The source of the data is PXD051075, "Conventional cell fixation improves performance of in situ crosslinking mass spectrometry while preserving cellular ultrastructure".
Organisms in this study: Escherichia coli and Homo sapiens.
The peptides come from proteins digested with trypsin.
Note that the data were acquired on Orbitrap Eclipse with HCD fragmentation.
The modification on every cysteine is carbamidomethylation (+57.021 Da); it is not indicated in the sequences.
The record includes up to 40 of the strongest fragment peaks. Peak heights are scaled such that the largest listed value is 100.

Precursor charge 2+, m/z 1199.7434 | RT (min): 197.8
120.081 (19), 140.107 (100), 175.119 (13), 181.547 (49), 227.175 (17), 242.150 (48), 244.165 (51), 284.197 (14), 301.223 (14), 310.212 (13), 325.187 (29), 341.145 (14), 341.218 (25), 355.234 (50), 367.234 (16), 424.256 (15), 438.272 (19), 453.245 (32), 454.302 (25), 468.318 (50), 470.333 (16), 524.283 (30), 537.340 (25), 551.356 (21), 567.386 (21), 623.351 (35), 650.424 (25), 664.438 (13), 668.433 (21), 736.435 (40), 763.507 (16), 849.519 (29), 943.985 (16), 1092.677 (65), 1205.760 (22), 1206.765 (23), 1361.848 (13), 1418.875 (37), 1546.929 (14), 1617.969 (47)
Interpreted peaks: 1092.677 -> y(10); 244.165 -> y(2); 355.234 -> int. LGK[Propionyl]; 468.318 -> b(4); 1617.969 -> y(16); 1418.875 -> y(14); 623.351 -> int. PNIQAV; 453.245 -> int. PNIQ; 524.283 -> int. PNIQA; 325.187 -> int. LPN; 454.302 -> int. LGK[Propionyl]V; 341.218 -> int. GK[Propionyl]V; 650.424 -> b(6)-H2O; 1206.765 -> y(11) iso1; 1205.760 -> y(11); 668.433 -> b(6); 567.386 -> b(5); 438.272 -> int. LPNI; 227.175 -> b(2); 367.234 -> int. GVLP; 470.333 -> y(4); 763.507 -> b(7)-H2O; 424.256 -> int. VLPN; 284.197 -> b(3); 1546.929 -> y(15); 1361.848 -> y(13); 310.212 -> int. VLP
Proposed sequence: LLGK[Propionyl]VTIAQGGVLPNIQAVLLPK
Confidence: probable, 90%
Mods: propionylation on K4
Formula: C112H196N28O29
Calculated mass: 2397.4723 Da
Backbone bonds with an ion: 13 of 22
Observed mass: 2397.472 Da